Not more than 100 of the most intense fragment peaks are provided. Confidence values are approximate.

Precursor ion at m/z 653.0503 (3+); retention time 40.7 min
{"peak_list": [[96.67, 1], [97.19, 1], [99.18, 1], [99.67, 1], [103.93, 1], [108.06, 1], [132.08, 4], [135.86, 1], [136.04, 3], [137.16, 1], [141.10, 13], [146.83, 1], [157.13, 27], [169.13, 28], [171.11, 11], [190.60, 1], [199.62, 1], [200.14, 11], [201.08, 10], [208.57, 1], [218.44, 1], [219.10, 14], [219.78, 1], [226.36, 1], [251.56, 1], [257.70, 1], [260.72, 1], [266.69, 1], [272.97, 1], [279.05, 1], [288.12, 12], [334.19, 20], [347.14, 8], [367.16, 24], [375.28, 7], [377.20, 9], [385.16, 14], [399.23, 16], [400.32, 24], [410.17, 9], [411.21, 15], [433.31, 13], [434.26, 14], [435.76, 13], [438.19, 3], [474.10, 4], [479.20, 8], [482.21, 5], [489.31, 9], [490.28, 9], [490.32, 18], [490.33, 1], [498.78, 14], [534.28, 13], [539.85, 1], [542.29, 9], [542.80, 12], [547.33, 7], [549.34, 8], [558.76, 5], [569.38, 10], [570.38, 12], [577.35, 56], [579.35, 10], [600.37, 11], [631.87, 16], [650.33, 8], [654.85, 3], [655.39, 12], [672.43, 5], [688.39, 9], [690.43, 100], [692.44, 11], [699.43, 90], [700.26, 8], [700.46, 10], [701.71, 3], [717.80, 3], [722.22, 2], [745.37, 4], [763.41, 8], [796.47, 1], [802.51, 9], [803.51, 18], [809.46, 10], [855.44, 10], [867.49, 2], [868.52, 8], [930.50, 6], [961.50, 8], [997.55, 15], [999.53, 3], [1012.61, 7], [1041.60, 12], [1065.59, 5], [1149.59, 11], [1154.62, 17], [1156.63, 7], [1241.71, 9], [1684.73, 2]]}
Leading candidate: [+229.1629]-AVAVEPAESAILSGGK[+229.1629]
Conf.: 0.90
Mods: a TMT 6/10/11-plex tag on the N-terminus and a TMT 6/10/11-plex tag on K16
Elemental formula: C81[13C]8H151N19[15N]2O27
Calculated monoisotopic mass: 1956.1297 Da
Intensity explained: 34%
Cleavages seen: 7 of 15
Precursor neutral mass: 1956.129 Da
Residues the ladder does not order: A1-V4, A7-A10, G14-K16
Interpreted peaks: y3 +GGK[+229.1629] (490.32) | y4 +S (577.35) | y5 +L (690.43) | y6 +I (803.51) | b4 (570.38) | b5 +E (699.43) | b6 +P (796.47) | b10 (1154.62) | y5-H2O (672.43) | y11-NH3 (1241.71) | b9-H2O (1065.59) | AES internal (288.12)

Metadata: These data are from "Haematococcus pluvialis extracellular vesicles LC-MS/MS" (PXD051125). Recorded for this sample: organism: Haematococcus pluvialis; material: extracellular vesicles from culture medium; treatment: high light (350 µmol/m2/s) and sodium acetate (45 mM) stress; extract: exosome protein extraction kit, tryptic peptides; method: TMT labelling, HPLC fractionation, LC-MS/MS. For digestion, trypsin was used.